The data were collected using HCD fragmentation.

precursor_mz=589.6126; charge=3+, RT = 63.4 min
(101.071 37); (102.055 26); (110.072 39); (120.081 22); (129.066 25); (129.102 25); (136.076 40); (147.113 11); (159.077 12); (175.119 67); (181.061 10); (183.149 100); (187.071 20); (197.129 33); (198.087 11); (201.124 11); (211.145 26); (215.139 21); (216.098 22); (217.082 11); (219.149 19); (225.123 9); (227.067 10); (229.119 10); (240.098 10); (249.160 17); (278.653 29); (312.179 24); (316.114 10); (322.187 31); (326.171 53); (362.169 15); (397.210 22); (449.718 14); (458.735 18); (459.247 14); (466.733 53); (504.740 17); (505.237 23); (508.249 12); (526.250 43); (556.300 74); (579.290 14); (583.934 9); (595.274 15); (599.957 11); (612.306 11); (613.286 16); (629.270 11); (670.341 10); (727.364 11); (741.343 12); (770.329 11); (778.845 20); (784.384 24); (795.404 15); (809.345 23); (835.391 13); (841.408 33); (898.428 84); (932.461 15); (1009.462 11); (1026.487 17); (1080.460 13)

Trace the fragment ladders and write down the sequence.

For precursor m/z 589.6126 and charge 3+: neutral mass 1765.816 Da.

y series, read from the C-terminus, beginning at water plus a proton (19.018):
y1 175.119: +156.101 = R
y2 312.179: +137.060 = H
y3 459.247: +147.068 = F
y4 556.300: +97.053 = P
y5 670.341: +114.041 = N
y6 727.364: +57.023 = G
y7 784.384: +57.020 = G
y8 841.408: +57.024 = G
y9 898.428: +57.020 = G
y10 1026.487: +128.059 = Q
Last y -> MH+ (whole peptide): 740.34 = a stretch of undetermined residues

Series: b; read from: N-terminus; start: a proton (1.007):
b2 211.145: +210.138 = possibly L/I + P
b3 326.171: +115.026 = D
b4 397.210: +71.039 = A
b5 526.250: +129.040 = E
b6 613.286: +87.036 = S
b7 741.343: +128.057 = Q

The steps fix (210.138 Da)DAESQQGGGGNPFHR, where a mass stands for residues that they leave open.

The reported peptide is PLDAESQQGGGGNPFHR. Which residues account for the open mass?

PL accounts for the 210.138 gap (calc. 210.137).
Peptide mass: 1765.813 Da (calculated).

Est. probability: 99%
Identified fragments: y1 175.119, y2 312.179, y3 459.247, y4 556.300, y4^2 278.653, y5 670.341, y6 727.364, y7 784.384, y8 841.408, y9 898.428, y9^2 449.718, y10 1026.487, y15^2 778.845, y16^2 835.391, b2 211.145, b3 326.171, b4 397.210, b5 526.250, b6 613.286, b7 741.343, y10-17 1009.462, y10-17^2 505.237, y15-17^2 770.329, b6-18 595.274, b12-17 1080.460, a2 183.149, precursor-17^3 583.934, int DA-28 159.077, int DA 187.071, int SQ-18 198.087, int LD-28 201.124, int SQ 216.098, int ES 217.082, int LD 229.119, int DAE 316.114, Imm-Q 101.071, Imm-E 102.055, Imm-H 110.072, Imm-F 120.081